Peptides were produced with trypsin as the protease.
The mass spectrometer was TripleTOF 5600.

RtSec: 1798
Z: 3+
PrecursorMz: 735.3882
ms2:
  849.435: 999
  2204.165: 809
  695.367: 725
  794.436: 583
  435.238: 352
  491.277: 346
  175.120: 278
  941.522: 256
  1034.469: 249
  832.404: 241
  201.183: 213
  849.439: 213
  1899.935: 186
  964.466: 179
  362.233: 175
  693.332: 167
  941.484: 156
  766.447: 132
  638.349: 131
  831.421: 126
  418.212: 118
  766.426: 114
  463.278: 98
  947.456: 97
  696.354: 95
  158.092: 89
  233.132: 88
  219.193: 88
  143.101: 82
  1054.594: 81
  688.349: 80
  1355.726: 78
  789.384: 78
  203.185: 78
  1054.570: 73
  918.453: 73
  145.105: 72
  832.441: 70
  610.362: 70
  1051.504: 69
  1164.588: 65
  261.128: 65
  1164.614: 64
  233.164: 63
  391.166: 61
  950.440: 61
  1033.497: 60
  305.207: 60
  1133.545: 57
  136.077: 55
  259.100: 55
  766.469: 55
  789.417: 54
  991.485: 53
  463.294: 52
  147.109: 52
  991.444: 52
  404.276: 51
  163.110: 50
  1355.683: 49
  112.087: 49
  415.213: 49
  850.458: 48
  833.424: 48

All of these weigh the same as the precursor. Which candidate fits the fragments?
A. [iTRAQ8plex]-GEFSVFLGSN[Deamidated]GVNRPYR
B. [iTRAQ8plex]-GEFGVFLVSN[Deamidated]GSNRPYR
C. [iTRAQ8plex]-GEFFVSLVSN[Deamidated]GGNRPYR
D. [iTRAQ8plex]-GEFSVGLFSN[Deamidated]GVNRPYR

B fits best. Matching the b and y ions to the spectrum gives 5 for A, 12 for B, 5 for C and 5 for D.

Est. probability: 0.99
What each peak is:
175.120,y1
435.238,y3
849.435,y7
964.466,y8
1051.504,y9
362.233,b1
491.277,b2
638.349,b3
695.367,b4
794.436,b5
1054.594,b7
1355.726,b10
158.092,y1-NH3
418.212,y3-NH3
688.349,y5-NH3
831.421,y7-H2O
832.404,y7-NH3
1033.497,y9-H2O
1034.469,y9-NH3
1133.545,y10-NH3
463.278,a2
610.362,a3
766.447,a5
112.087,imm R-NH3
136.077,imm Y